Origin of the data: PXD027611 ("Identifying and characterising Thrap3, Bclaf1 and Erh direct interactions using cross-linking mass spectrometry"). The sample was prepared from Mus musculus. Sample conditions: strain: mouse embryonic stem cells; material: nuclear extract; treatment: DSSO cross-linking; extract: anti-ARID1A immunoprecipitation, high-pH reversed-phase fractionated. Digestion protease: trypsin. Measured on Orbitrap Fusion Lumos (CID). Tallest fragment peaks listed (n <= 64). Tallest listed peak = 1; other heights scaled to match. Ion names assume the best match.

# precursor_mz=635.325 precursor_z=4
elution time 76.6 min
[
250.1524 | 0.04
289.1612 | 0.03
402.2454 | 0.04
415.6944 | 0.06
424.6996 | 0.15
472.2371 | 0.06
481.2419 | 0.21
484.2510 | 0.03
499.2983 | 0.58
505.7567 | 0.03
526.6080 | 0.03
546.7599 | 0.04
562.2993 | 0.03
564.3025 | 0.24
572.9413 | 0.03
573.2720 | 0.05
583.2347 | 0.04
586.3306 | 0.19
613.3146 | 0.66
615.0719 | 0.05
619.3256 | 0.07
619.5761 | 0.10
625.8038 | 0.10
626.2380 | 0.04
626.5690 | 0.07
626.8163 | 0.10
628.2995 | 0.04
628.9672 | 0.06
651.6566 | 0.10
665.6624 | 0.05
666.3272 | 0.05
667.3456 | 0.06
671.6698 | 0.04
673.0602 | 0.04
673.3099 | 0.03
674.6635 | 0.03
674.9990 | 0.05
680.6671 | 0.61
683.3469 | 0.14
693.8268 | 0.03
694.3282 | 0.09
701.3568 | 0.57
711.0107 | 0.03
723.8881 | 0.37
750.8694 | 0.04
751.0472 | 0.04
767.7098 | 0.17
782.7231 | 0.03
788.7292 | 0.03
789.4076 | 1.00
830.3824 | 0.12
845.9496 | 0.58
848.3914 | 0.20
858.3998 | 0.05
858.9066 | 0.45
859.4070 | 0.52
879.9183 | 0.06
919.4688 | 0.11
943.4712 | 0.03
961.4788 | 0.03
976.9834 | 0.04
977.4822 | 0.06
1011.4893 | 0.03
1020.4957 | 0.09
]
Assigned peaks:
* 289.16 = y2 +NR
* 402.25 = y3 +L
* 499.30 = y4 +P
* 250.15 = y4^2
* 586.33 = y5 +S
* 701.36 = y6 +D
* 848.39 = y7 +M[Oxidation]
* 424.70 = y7^2
* 961.48 = y8 +L
* 481.24 = y8^2
* 546.76 = y9^2 +M
* 667.35 = b12^2
* 723.89 = b13^2 +L
* 789.41 = b14^2 +M
* 526.61 = b14^3
* 845.95 = b15^2 +L
* 564.30 = b15^3
* 919.47 = b16^2 +M[Oxidation]
* 613.31 = b16^3
* 976.98 = b17^2 +D
* 651.66 = b17^3
* 1020.50 = b18^2 +S
* 680.67 = b18^3
* 788.73 = b21^3 +PLN
* 683.35 = y6-H2O
* 830.38 = y7-H2O
* 415.69 = y7-H2O^2
* 943.47 = y8-H2O
* 472.24 = y8-H2O^2
* 1011.49 = b18-H2O^2
* 619.33 = prec-CH4SO^4
* 619.58 = prec-CH4SO^4 iso1
* 977.48 = b17^2 iso1
Possible sequences:
1. GEVRPDITHQSLLMLM[Oxidation]DSPLNR (probable)
Mods: oxidation on M16
Formula: C107H180N32O35S2
Bond coverage: 10 of 21
Protein: Ribosomal RNA small subunit methyltransferase NEP1 (Emg1, O35130)
Position in protein: 81-102
Species: Mus musculus